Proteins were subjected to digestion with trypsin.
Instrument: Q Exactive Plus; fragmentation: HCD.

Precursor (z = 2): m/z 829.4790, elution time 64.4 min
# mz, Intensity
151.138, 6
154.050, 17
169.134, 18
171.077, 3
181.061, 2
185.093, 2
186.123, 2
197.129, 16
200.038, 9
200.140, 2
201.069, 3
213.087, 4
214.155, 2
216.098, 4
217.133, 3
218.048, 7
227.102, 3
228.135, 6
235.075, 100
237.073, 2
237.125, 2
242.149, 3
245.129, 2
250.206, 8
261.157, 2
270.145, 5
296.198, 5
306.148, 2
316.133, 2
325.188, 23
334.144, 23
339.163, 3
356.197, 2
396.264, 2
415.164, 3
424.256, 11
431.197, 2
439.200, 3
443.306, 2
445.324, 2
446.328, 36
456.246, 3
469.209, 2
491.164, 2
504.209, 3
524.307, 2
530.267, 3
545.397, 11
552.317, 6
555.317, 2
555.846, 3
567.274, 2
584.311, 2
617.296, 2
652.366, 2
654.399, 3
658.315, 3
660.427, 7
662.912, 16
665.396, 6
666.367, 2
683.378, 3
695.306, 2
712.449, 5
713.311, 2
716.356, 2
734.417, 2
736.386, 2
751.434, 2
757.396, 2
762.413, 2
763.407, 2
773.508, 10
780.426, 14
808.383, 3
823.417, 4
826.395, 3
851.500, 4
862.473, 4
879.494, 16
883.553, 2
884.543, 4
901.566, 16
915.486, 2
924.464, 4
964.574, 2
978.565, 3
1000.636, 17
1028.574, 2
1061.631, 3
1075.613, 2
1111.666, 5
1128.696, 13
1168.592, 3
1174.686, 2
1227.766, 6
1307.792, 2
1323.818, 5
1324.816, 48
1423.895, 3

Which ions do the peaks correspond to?
151.138 y1 +K[Label:2H(4)]; 250.206 y2 +V; 446.328 y4 +PV; 545.397 y5 +V; 660.427 y6 +D; 773.508 y7 +L; 901.566 y8 +Q; 1000.636 y9 +V; 1128.696 y10 +Q; 1227.766 y11 +V; 1324.816 y12 +P; 662.912 y12++; 1423.895 y13 +V; 712.449 y13++; 235.075 b2 +SM[Oxidation]; 334.144 b3 +V; 431.197 b4 +P; 530.267 b5 +V; 757.396 b7 +QV; 883.553 y8-H2O; 884.543 y8-NH3; 1111.666 y10-NH3; 555.846 y10-H2O++; 1307.792 y12-NH3; 654.399 y12-NH3++; 171.077 b2-CH4SO; 270.145 b3-CH4SO; 316.133 b3-H2O; 306.148 a3; 169.134 int(VP-CO); 197.129 int(VP); 200.140 int(VQ-CO); 214.155 int(QL-CO); 228.135 int(VQ); 242.149 int(QL); 296.198 int(VPV); 325.188 int(PVQ); 424.256 int(VPVQ); 456.246 int(VQLD); 552.317 int(PVQVQ); 665.396 int(PVQVQL)

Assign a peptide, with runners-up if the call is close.
1. SM[Oxidation]VPVQVQLDVPVVK[Label:2H(4)] (0.99)